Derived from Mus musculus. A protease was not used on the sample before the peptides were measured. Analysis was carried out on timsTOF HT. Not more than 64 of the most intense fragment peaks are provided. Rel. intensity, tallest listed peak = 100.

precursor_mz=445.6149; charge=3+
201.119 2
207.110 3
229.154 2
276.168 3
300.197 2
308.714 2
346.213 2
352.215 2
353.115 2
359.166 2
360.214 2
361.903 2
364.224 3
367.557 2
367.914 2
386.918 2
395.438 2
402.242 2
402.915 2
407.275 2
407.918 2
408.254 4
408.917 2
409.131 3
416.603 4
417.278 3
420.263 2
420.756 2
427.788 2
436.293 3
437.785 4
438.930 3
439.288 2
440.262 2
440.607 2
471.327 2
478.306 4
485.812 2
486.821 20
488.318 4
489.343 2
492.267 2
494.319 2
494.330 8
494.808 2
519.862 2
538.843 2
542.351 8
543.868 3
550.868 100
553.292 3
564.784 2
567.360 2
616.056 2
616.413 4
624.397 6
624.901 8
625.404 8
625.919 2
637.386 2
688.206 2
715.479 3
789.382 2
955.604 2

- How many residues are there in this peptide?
  Number of residues: 11.

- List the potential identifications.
  SFKTRVKSRIL
Confidence in the match: firm, 99%

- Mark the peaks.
  a2: 207.11
FK internal: 276.17
y5-NH3++: 300.20
y5++: 308.71
b6++: 360.21
y10+++: 416.60
y7-NH3++: 427.79
y7++: 436.29
y8-NH3++: 478.31
y8++: 486.82
y4: 488.32
y9-NH3++: 542.35
y9++: 550.87
y5: 616.41
y10++: 624.40
y10++ iso1: 624.90
y10++ iso2: 625.40
y6: 715.48
y8-NH3: 955.60